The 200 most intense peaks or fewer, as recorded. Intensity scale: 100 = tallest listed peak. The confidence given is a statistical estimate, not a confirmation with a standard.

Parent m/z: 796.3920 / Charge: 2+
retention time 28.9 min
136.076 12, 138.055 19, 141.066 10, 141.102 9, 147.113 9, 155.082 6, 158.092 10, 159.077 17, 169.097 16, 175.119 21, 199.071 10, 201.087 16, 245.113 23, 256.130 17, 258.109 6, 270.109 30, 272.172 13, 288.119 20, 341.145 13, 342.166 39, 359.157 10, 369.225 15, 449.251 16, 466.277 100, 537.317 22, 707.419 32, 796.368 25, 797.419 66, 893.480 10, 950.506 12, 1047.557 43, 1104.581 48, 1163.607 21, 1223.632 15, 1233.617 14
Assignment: ASEAEGPGGEGLAPPPR (confidence 99%)
Modified residues: none
Share of listed intensity explained: 67%
From protein: Serine protease HGFAC (HGFAC, A0A3Q2HCG1)
Protein's organism: Equus caballus
Stretches of unproven order: A1-S2, G9-E10, G11-L12
Ion assignments:
mz,ion
141.07,b2-H2O
141.10,internal AP-CO
155.08,internal GP
158.09,y1-NH3
159.08,b2
169.10,internal AP
175.12,y1
201.09,internal EA
258.11,internal AEG
270.11,b3-H2O
272.17,y2
288.12,b3
341.15,b4-H2O
359.16,b4
369.23,y3
449.25,y4-NH3
466.28,y4
537.32,y5
707.42,y7
893.48,y9
950.51,y10
1047.56,y11
1104.58,y12
1233.62,y13

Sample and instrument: The sample under study is from Equus caballus. The sample: material: synovial fluid; health: osteoarthritis; extract: ProteoMiner low-abundance protein enrichment, on-bead tryptic digest. Proteins were cut into peptides with trypsin. The spectra were recorded on Q Exactive.